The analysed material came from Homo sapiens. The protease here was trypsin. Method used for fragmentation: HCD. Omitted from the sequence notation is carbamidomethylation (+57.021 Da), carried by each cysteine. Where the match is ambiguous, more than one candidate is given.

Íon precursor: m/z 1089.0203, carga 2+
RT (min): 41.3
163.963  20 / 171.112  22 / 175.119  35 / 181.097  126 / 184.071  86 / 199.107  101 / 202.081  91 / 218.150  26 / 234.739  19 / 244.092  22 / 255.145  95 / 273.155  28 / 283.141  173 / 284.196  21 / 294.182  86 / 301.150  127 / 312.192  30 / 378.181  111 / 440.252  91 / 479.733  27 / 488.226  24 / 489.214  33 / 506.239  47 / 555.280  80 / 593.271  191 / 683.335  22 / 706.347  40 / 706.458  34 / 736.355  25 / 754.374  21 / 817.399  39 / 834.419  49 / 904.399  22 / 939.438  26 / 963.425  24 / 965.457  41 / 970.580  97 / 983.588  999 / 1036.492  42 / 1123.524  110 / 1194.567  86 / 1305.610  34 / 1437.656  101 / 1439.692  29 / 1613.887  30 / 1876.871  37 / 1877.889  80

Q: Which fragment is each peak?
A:
m/z 218.150: y2 +AK
m/z 378.181: y3 +C
m/z 506.239: y4 +Q
m/z 593.271: y5 +S
m/z 706.347: y6 +L
m/z 834.419: y7 +Q
m/z 965.457: y8 +M
m/z 1036.492: y9 +A
m/z 1123.524: y10 +S
m/z 1194.567: y11 +A
m/z 1437.656: y13 +DQ
m/z 1876.871: y17
m/z 202.081: b2 +[+43.0058]-AS
m/z 301.150: b3 +V
m/z 488.226: y4-H2O
m/z 489.214: y4-NH3
m/z 817.399: y7-NH3
m/z 1305.610: y12-NH3
m/z 184.071: b2-H2O
m/z 283.141: b3-H2O
m/z 273.155: a3
m/z 171.112: int. PT-CO
m/z 181.097: int. PT-H2O
m/z 199.107: int. PT
m/z 244.092: int. QD
m/z 294.182: int. PTI-H2O
m/z 312.192: int. PTI
m/z 440.252: int. PTIQ
m/z 555.280: int. PTIQD
m/z 683.335: int. PTIQDQ
m/z 1877.889: y17 iso1

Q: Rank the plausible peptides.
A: [+43.0058]-ASVPTIQDQASAMQLSQCAK
P(correct): 0.99
Other contenders: none

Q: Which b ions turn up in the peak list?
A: b2 and b3.

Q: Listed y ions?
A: y2, y3, y4, y5, y6, y7, y8, y9, y10, y11, y13 and y17.

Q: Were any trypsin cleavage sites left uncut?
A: Missed sites: 0.

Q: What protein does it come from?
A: Talin-1 (TLN1, Q9Y490), residues 1006 to 1025.